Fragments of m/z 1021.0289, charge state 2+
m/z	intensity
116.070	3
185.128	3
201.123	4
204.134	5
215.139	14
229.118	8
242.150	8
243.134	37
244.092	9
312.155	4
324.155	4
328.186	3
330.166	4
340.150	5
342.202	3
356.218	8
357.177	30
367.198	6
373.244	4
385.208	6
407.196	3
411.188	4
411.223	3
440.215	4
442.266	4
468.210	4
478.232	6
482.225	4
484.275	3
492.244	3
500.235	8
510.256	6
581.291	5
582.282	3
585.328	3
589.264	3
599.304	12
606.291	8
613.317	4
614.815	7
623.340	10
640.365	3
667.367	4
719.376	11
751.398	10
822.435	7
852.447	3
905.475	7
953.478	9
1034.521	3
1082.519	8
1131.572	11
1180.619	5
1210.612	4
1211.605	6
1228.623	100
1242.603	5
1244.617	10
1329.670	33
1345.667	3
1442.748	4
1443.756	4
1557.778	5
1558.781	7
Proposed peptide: VE[+14.0157]LQDITPPESVLQAMEK
Confidence: 85%
Mods: methylation on E2
Elemental formula: C89H149N21O31S
Explained intensity: 77%
Bond coverage: 13 of 17
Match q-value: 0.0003
Observed mass: 2040.043 Da
Ions assigned: 1228.623 [y11]; 243.134 [b2]; 1329.670 [y12]; 357.177 [internal LQD]; 215.139 [a2]; 599.304 [b5]; 719.376 [y6]; 1131.572 [y10]; 623.340 [internal PPESVL]; 244.092 [internal QD]; 242.150 [internal LQ]; 356.218 [b3]; 229.118 [internal DI]; 500.235 [internal E[+14.0157]LQD]; 606.291 [y5]; 1558.781 [y14+i]; 905.475 [y8]; 614.815 [y11²⁺]; 1211.605 [y11-NH3]; 385.208 [internal E[+14.0157]LQ]; 478.232 [y4]; 510.256 [internal PPESV]; 367.198 [internal E[+14.0157]LQ-H2O]; 1557.778 [y14]; 581.291 [b5-H2O]; 1443.756 [y13+i]; 1210.612 [y11-H2O]; 201.123 [internal DI-CO]; 330.166 [internal DIT]; 324.155 [internal PPE]; 411.188 [internal PPES]; 1442.748 [y13]; 312.155 [internal DIT-H2O]; 1034.521 [y9]; 407.196 [y3]; 582.282 [b5-NH3]; 589.264 [y5-NH3]; 484.275 [b4]

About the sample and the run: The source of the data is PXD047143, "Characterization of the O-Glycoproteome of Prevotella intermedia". Material from Prevotella intermedia ATCC 25611 = DSM 20706 was analysed. Sample details: strain: ATCC 25611. Peptides were generated by digestion with trypsin. Data were collected on Orbitrap Fusion Lumos.